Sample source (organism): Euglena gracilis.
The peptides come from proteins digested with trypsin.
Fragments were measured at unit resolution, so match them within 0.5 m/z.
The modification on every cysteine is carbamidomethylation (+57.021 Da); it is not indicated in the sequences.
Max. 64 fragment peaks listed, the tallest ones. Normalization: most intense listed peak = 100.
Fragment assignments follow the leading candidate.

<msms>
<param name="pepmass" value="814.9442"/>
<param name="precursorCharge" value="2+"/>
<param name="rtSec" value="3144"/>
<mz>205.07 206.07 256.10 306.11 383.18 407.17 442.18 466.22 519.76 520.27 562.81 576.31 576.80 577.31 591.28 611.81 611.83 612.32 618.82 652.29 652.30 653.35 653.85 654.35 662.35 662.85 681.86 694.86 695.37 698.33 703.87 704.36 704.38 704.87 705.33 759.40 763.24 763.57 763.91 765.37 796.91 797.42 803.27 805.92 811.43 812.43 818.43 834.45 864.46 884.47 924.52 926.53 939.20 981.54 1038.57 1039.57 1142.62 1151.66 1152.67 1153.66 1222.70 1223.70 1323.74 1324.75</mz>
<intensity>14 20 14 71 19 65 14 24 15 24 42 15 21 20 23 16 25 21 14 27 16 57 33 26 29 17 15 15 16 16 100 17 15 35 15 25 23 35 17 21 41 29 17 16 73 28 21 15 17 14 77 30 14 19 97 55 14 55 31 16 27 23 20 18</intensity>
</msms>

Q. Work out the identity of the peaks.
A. y1 +W (205.07) | y2 +T (306.11) | y3 +T (407.17) | y5 +IA (591.28) | y7 +GG (705.33) | y8 +L (818.43) | b7 (698.33) | b8 +L (811.43) | b9 +L (924.52) | b10 +G (981.54) | b11 +G (1038.57) | b11++ (519.76) | b12 +I (1151.66) | b12++ (576.31) | b13 +A (1222.70) | b13++ (611.83) | b14 +T (1323.74) | b14++ (662.35) | precursor-H2O++ (805.92) | b8 13C (812.43) | b11 13C (1039.57) | b12 13C (1152.67) | b13 13C (1223.70) | b14 13C (1324.75)

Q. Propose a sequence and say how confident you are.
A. {"AVGVAHYLLGGIATTW": "99%"}

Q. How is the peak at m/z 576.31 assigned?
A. At m/z 576.31 the ion is b12++, which denotes the first 12 residues (AVGVAHYLLGGI), charge 2+.